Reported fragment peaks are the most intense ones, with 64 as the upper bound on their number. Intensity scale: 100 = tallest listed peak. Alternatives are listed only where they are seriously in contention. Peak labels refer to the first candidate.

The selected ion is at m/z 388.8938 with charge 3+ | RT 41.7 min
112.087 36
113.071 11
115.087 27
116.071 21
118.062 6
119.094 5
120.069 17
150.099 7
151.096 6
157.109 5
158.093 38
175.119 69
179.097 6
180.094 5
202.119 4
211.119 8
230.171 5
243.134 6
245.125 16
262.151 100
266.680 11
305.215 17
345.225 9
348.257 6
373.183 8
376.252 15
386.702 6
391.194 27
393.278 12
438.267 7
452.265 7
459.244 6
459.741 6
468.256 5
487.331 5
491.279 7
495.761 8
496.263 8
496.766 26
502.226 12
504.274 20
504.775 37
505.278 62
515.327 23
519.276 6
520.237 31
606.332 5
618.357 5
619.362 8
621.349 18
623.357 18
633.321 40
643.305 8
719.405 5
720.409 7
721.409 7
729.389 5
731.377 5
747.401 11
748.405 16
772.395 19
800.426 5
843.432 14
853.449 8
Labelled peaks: 175.12: y1+, 262.15: y2+, 391.19: y3+, 520.24: y4+, 633.32: y5+, 376.25: b1+, 266.68: b2++, 452.27: b5++, 157.11: y1-H2O+, 158.09: y1-NH3+, 245.13: y2-NH3+, 373.18: y3-H2O+, 502.23: y4-H2O+, 772.40: y6-NH3+, 386.70: y6-NH3++, 515.33: b2-NH3+, 348.26: a1+, 243.13: int. LE, 112.09: Imm-R-NH3, 305.22: tag ion
Putative peptide: [TMTpro]-ARLEESR
How sure: secure, 99%
Not ruled out: none
Share of listed intensity explained: 50%; Backbone bonds with an ion: 6 of 6; Precursor neutral mass: 1163.660 Da

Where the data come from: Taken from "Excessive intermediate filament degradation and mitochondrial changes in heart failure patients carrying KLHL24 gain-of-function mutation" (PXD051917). The specimen is from Homo sapiens. Enzymatic digestion was performed using trypsin. MS2 spectra: HCD, acquired on Orbitrap Exploris 480.